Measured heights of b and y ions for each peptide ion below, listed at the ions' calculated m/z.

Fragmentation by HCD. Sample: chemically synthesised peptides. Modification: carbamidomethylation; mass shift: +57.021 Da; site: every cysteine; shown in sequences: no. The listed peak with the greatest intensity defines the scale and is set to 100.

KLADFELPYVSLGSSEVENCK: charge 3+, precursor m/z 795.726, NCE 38
peak 147.113 20 "y1"
peak 242.186 9 "b2"
peak 307.143 52 "y2"
peak 313.223 8 "b3"
peak 409.226 4 "b7++"
peak 421.186 51 "y3"
peak 428.250 12 "b4"
peak 457.753 9 "b8++"
peak 539.284 4 "b9++"
peak 550.229 36 "y4"
peak 575.319 9 "b5"
peak 649.297 29 "y5"
peak 704.361 35 "b6"
peak 778.340 12 "y6"
peak 817.445 100 "b7"
peak 865.372 15 "y7"
peak 914.498 5 "b8"
peak 952.404 13 "y8"
peak 1009.425 33 "y9"
peak 1077.562 32 "b9"
peak 1209.542 7 "y11"
peak 1263.662 9 "b11"

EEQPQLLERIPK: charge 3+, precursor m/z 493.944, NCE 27
peak 244.166 7 "y2"
peak 259.092 2 "b2"
peak 321.700 2 "y5++"
peak 378.242 6 "y6++"
peak 387.151 1 "b3"
peak 434.784 6 "y7++"
peak 498.814 6 "y8++"
peak 513.351 2 "y4"
peak 547.340 100 "y9++"
peak 611.369 6 "y10++"
peak 642.393 3 "y5"
peak 675.891 1 "y11++"
peak 755.477 5 "y6"
peak 868.561 8 "y7"
peak 996.620 2 "y8"

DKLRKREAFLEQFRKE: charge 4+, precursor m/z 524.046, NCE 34
peak 148.060 65 "y1"
peak 216.632 1 "y3++"
peak 244.129 4 "b2"
peak 276.155 10 "y2"
peak 290.166 19 "y4++"
peak 354.195 31 "y5++"
peak 382.224 31 "b9+++"
peak 399.259 8 "b6++"
peak 418.717 8 "y6++"
peak 419.919 41 "b10+++"
peak 432.257 28 "y3"
peak 462.933 36 "b11+++"
peak 463.780 8 "b7++"
peak 475.259 5 "y7++"
peak 484.925 2 "y11+++"
peak 499.299 11 "b8++"
peak 505.619 8 "b12+++"
peak 527.623 4 "y12+++"
peak 548.793 1 "y8++"
peak 572.833 100 "b9++"
peak 579.325 61 "y4"
peak 584.311 2 "y9++"
peak 606.676 9 "b14+++"
peak 629.375 71 "b10++"
peak 648.833 2 "y10++"
peak 649.374 29 "b15+++"
peak 693.896 74 "b11++"
peak 707.383 39 "y5"
peak 757.926 8 "b12++"
peak 836.426 11 "y6"

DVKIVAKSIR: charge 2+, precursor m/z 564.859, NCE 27
peak 175.119 8 "y1"
peak 215.103 4 "b2"
peak 288.203 2 "y2"
peak 343.198 15 "b3"
peak 375.235 10 "y3"
peak 393.763 7 "y7++"
peak 456.282 38 "b4"
peak 457.811 100 "y8++"
peak 503.330 14 "y4"
peak 507.345 71 "y9++"
peak 555.350 13 "b5"
peak 574.367 42 "y5"
peak 626.387 5 "b6"
peak 673.436 83 "y6"
peak 754.482 3 "b7"
peak 786.520 61 "y7"
peak 914.615 11 "y8"

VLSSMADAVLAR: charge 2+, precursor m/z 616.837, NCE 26
peak 175.119 3 "y1"
peak 213.160 52 "b2"
peak 246.156 6 "y2"
peak 300.192 11 "b3"
peak 359.240 9 "y3"
peak 387.224 2 "b4"
peak 423.729 3 "y8++"
peak 458.309 6 "y4"
peak 467.245 2 "y9++"
peak 510.761 5 "y10++"
peak 518.264 4 "b5"
peak 529.346 10 "y5"
peak 567.303 5 "y11++"
peak 589.301 3 "b6"
peak 644.373 22 "y6"
peak 704.328 1 "b7"
peak 715.410 42 "y7"
peak 775.365 2 "b8"
peak 846.450 17 "y8"
peak 874.434 1 "b9"
peak 933.482 22 "y9"
peak 1020.514 100 "y10"
peak 1133.598 4 "y11"

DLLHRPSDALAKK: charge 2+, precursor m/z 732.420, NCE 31
peak 147.113 3 "y1"
peak 229.118 1 "b2"
peak 275.208 6 "y2"
peak 346.245 3 "y3"
peak 467.741 1 "b8++"
peak 503.259 5 "b9++"
peak 530.366 4 "y5"
peak 559.801 5 "b10++"
peak 561.823 1 "y10++"
peak 595.320 6 "b11++"
peak 618.365 1 "y11++"
peak 635.362 2 "b5"
peak 659.367 7 "b12++"
peak 674.907 5 "y12++"
peak 732.415 100 "b6"
peak 829.478 2 "y8"
peak 934.474 6 "b8"
peak 1005.511 3 "b9"
peak 1118.595 6 "b10"
peak 1189.632 11 "b11"
peak 1317.727 2 "b12"

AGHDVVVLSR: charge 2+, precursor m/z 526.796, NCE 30
peak 175.119 9 "y1"
peak 262.151 6 "y2"
peak 266.125 28 "b3"
peak 375.235 9 "y3"
peak 381.152 26 "b4"
peak 462.767 100 "y8++"
peak 474.303 16 "y4"
peak 480.220 19 "b5"
peak 491.277 28 "y9++"
peak 573.372 35 "y5"
peak 579.289 9 "b6"
peak 672.440 30 "y6"
peak 678.357 4 "b7"
peak 787.467 63 "y7"